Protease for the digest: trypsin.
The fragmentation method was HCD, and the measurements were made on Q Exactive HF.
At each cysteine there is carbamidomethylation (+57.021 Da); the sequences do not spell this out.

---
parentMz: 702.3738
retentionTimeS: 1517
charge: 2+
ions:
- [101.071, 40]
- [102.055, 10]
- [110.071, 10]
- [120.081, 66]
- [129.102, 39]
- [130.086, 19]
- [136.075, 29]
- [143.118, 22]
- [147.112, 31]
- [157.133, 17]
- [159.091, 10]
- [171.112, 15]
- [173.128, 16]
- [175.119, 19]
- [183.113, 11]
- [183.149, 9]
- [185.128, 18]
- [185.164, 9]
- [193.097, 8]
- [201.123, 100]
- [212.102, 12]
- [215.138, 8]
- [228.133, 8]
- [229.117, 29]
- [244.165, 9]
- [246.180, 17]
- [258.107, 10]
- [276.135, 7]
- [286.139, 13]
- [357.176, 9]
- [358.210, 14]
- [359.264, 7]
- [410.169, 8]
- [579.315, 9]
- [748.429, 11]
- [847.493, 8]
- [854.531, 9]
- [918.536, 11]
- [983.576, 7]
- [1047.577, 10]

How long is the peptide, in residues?
12 residues.

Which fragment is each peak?
147.112 y1, 246.180 y2, 359.264 y3, 748.429 y6, 847.493 y7, 918.536 y8, 1047.577 y9, 229.117 b2, 357.176 b3, 129.102 y1-H2O, 130.086 y1-NH3, 854.531 y8-CH4SO, 983.576 y9-CH4SO, 579.315 y10-H2O²⁺, 201.123 a2, 101.071 imm(Q), 102.055 imm(E)

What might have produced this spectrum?
DLQEAVM[Oxidation]ELIVK
Reliability: 0.99